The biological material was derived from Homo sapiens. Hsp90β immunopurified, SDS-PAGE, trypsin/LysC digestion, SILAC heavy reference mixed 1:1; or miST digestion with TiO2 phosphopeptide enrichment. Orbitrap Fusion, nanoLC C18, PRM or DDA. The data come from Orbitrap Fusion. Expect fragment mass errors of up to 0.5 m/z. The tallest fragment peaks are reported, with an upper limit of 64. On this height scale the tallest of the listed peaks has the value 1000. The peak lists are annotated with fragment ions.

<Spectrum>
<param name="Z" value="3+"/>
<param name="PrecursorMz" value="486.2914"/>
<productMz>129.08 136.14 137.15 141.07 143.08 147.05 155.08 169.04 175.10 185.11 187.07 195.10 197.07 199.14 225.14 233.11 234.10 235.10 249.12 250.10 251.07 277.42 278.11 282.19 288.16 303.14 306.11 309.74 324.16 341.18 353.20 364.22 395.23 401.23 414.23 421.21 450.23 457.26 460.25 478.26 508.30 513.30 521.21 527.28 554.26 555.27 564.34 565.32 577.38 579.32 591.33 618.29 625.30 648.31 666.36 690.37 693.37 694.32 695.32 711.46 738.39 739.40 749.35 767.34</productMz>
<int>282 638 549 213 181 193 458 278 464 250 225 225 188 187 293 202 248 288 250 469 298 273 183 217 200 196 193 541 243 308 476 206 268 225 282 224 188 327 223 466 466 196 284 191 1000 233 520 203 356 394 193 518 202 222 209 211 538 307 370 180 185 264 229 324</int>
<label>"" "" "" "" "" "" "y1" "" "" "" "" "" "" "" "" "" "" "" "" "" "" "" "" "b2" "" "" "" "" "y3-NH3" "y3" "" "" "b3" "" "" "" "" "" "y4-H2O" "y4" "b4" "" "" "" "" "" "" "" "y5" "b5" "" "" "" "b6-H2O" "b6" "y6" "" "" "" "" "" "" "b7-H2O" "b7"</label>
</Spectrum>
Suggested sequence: DR[Label:13C(6)15N(4)]LLASTLVHSVK[Label:13C(6)15N(2)]
Chance of being right: 99%
Mods: a heavy SILAC label on R2 and a heavy SILAC label on K13
Calculated mass: 1455.8528 Da
Explained intensity: 24%